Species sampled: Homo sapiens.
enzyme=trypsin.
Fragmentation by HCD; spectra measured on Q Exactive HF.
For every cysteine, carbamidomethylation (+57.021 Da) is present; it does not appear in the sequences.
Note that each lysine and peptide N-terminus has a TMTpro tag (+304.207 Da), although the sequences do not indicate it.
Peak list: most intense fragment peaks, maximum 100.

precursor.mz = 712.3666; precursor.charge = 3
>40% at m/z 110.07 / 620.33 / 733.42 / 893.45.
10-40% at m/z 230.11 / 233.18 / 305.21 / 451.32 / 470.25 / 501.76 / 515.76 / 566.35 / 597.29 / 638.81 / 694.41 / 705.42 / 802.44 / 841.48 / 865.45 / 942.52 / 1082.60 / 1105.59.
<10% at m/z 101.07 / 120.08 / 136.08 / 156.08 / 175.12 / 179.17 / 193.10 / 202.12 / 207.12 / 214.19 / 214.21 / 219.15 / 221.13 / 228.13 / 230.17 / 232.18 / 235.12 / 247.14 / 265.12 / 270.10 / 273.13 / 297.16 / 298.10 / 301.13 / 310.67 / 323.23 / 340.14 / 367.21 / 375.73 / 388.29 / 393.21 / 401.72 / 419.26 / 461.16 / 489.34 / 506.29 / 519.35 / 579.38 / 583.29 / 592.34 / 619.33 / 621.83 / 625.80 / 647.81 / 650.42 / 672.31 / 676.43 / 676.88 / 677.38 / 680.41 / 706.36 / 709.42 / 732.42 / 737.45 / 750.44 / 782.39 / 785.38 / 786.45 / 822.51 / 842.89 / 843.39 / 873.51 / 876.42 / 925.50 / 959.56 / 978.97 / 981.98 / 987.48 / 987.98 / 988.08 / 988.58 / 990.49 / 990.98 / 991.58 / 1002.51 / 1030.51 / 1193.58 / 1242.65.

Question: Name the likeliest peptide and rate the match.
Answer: {"NSNICHYTFQDK": "99%"}

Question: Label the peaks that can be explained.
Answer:
H immonium: 110.07
b5: 893.45
b4: 733.42
b3: 620.33
y1: 451.32
y5: 942.52
y2: 566.35
b6²⁺: 515.76
y4: 841.48
y3: 694.41
b8-H2O²⁺: 638.81
y6: 1105.59
whole tag: 305.21
b7²⁺: 597.29
a4: 705.42
a5: 865.45
y3-NH3: 677.38
HY internal: 301.13
b6: 1030.51
Y immonium: 136.08
b1: 419.26
b8²⁺: 647.81
CH-CO internal: 270.10
CH internal: 298.10
b2: 506.29
F immonium: 120.08
HY-CO internal: 273.13
y7: 1242.65
b5-NH3: 876.42
parent-H2O³⁺: 706.36
CHY internal: 461.16
y7²⁺: 621.83
a6: 1002.51
a3: 592.34
b11²⁺ M+1: 843.39
NI internal: 228.13
y5-NH3: 925.50
b11²⁺: 842.89
b10²⁺: 785.38
b7: 1193.58
YT internal: 265.12
Q immonium: 101.07

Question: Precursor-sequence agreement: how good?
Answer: The error is +0.8 ppm, given a calculated m/z of 712.3660.

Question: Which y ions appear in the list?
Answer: y1, y2, y3, y4, y5, y6 and y7.